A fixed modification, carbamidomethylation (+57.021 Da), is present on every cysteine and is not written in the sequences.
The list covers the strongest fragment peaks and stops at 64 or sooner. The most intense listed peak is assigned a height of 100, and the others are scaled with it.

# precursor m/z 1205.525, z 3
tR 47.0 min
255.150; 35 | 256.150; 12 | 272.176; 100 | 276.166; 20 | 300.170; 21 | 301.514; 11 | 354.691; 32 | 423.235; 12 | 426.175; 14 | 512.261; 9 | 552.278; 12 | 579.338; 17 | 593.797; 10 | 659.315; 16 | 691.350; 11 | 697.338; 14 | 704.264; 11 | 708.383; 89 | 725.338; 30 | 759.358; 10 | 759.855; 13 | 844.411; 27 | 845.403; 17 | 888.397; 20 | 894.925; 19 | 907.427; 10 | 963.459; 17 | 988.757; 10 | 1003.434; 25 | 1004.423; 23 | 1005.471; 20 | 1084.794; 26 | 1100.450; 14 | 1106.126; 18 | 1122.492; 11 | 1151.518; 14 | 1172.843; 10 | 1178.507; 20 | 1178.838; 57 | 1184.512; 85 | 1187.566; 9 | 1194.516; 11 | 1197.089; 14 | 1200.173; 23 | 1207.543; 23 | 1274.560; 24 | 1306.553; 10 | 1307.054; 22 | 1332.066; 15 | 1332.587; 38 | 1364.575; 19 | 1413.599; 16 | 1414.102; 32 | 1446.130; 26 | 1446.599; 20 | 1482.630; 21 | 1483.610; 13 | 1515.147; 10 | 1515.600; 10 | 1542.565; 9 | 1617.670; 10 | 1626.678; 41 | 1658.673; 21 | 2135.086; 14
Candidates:
#1 WISSNHYDCSYEM[Oxidation]HTGLAEMYVTDERFTR [very high, 99%]
Modifications: oxidation on M13
Chemical formula: C156H224N42O52S3
Backbone bonds with an ion: 16 of 28
Residues the ladder does not order: W1-I2, S3-H6, C9-E12, G16-L17, A18-E19, V22-D24, T28-R29
Assignments: 272.176 is a2+, 276.166 is y2+, 300.170 is b2+, 354.691 is y5++, 423.235 is y3+, 426.175 is internal SSNH, 512.261 is y8++, 579.338 is y4+, 593.797 is y9++, 659.315 is y10++, 691.350 is y5-NH3+, 697.338 is a6+, 708.383 is y5+, 725.338 is b6+, 759.358 is y12++, 759.855 is y12++ isotope, 844.411 is y14++, 888.397 is b7+, 894.925 is y15++, 907.427 is y7-NH3+, 963.459 is y16++, 1003.434 is b8+, 1274.560 is y21-CH4SO++, 1306.553 is y21++, 1307.054 is y21++ isotope, 1542.565 is b12+

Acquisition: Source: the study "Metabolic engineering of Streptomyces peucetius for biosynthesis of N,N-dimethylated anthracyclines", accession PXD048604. organism=Streptomyces peucetius subsp. caesius. The peptides result from digestion with trypsin. Acquisition: HCD on Q Exactive HF.